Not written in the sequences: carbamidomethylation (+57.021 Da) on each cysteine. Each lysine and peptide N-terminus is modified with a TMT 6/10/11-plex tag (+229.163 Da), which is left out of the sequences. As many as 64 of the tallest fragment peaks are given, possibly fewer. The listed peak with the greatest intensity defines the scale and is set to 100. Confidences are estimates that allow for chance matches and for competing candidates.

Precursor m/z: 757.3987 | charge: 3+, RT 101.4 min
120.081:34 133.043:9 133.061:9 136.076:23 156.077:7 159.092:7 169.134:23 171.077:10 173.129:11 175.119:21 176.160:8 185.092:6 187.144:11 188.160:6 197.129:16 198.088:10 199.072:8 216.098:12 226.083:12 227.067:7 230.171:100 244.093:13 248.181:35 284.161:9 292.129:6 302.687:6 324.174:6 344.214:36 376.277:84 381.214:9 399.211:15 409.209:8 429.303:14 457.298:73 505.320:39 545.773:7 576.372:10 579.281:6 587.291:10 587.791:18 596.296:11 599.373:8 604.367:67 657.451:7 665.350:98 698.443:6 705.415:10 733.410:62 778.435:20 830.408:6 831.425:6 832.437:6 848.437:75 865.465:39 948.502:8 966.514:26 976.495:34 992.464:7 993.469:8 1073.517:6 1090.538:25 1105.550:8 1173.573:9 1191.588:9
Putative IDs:
1. NLFEDQNTLTSICEK: 99%
Modified residues: only the fixed ones
Bond coverage: 14 of 14
From protein: Exportin-2 (Cse1l, Q9ERK4)
Residues the ladder does not order: none
Fragment ions: immonium F = 120.08, immonium C(cam) = 133.04, int. NT-H2O = 198.09, int. NT = 216.10, intact tag = 230.17, int. DQ = 244.09, y3-H2O^2 = 324.17, b1 = 344.21, y1 = 376.28, a2 = 429.30, b2 = 457.30, y2 = 505.32, a3 = 576.37, b3 = 604.37, y3 = 665.35, a4 = 705.42, b4 = 733.41, y4 = 778.44, b5 = 848.44, y5 = 865.47, y6-H2O = 948.50, y6 = 966.51, b6 = 976.50, b7-NH3 = 1073.52, b7 = 1090.54, b8-H2O = 1173.57, b8 = 1191.59

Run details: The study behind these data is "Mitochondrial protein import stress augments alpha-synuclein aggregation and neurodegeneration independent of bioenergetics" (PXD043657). In terms of species, the sample is from Mus musculus. Mouse model of Parkinson disease expressing A53T alpha-synuclein was compared with the same model carrying a mild mitochondrial protein import clogger (Ant1 mutant). Detergent-insoluble fractions of spinal cord were analysed by TMT proteomics to find co-aggregating mitochondrial proteins. Conditions of this sample: material: spinal cord, Triton X-100 insoluble fraction; extract: 0.5% Triton X-100 insoluble fraction. Proteolysis was carried out with trypsin. Spectra from Orbitrap Fusion Lumos.